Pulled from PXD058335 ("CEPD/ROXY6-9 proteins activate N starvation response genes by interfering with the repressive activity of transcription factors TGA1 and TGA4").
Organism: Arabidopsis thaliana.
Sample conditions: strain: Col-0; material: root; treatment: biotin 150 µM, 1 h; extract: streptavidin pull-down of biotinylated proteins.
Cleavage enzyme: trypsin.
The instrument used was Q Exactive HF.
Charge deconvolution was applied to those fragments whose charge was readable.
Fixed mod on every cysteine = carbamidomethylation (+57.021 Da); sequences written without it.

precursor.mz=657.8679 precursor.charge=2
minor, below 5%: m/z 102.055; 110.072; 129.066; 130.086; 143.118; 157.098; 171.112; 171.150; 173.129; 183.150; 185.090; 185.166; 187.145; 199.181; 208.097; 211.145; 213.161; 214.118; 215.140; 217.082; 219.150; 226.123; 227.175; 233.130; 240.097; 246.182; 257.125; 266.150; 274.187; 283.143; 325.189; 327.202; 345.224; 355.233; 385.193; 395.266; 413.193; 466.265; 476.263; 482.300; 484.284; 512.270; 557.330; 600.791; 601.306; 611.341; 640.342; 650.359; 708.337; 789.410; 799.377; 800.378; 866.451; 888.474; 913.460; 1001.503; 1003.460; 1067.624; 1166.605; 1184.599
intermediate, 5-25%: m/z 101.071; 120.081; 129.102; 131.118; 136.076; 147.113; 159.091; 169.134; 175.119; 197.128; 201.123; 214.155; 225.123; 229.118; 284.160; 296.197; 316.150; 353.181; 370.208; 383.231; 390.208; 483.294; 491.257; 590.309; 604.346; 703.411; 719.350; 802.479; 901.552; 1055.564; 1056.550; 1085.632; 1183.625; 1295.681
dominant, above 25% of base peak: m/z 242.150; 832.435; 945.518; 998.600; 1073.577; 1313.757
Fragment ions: 175.119: y1, 274.187: y2, 345.224: y3, 476.263: y4, 590.309: y5, 719.350: y6, 832.435: y7, 945.518: y8, 1073.577: y9, 242.150: b2, 370.208: b3, 483.294: b4, 1055.564: y9-H2O, 1056.550: y9-NH3, 1183.625: y10-H2O, 1184.599: y10-NH3, 225.123: b2-NH3, 353.181: b3-NH3, 466.265: b4-NH3, 214.155: a2, 355.233: internal QLL, 101.071: Q immonium, 102.055: E immonium
Putative IDs:
#1 IQQLLENMAVR | 0.99
Mods: none | Elemental formula: C56H99N17O17S | Error: +6.6 ppm | Explained intensity: 40% | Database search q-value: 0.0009 | Source protein: Protein PHLOEM PROTEIN 2-LIKE A6 (PP2A6, Q9FHE8) | Residues: 176-186 | Taxon: Arabidopsis thaliana | Observed mass: 1313.721 Da | Residues the ladder does not order: I1-Q2